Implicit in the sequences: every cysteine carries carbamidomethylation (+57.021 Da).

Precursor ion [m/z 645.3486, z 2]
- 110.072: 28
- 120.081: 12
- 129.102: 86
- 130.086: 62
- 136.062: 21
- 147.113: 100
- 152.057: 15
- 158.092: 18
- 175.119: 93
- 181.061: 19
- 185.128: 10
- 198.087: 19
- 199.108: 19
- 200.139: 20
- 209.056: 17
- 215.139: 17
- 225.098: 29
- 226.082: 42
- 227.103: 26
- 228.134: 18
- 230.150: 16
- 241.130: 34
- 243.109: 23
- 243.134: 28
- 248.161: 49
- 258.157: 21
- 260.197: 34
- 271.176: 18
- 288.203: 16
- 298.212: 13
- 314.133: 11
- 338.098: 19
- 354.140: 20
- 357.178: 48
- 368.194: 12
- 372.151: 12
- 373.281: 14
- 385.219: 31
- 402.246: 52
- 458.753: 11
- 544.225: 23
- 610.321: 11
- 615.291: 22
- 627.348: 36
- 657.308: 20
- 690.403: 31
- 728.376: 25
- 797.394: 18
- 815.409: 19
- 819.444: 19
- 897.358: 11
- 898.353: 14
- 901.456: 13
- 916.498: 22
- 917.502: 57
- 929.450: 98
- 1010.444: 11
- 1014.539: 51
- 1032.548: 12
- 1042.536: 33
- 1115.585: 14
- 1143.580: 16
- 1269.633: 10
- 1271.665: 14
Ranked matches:
- TRPEMLSNLTK - 99%
Modifications: none | Error: +1.3 ppm | Cleavages seen: 7 of 10 | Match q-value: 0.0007 | Order not shown by the fragments: T1-R2, P3-M5
Peak assignments: 147.113 is y1 | 929.450 is b8 | 129.102 is y1-H2O | 130.086 is y1-NH3 | 1014.539 is a9 | 248.161 is y2 | 241.130 is b2-NH3 | 1042.536 is b9 | 728.376 is b6 | 615.291 is b5 | 258.157 is b2 | 815.409 is b7 | 797.394 is b7-H2O | 1143.580 is b10 | 230.150 is y2-H2O | 1115.585 is a10 | 901.456 is a8 | 1032.548 is y9

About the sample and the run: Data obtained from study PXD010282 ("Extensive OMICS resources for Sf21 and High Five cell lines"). The study's record names Spodoptera frugiperda and Trichoplusia ni. Experimental condition: strain: Sf21; material: cells; extract: tryptic peptides, high pH reversed-phase prefractionated; method: MaxQuant Andromeda peak list, HCD FTMS. Protein digestion was performed with trypsin. Where isotope peaks gave a fragment's charge, it was converted to its singly charged m/z.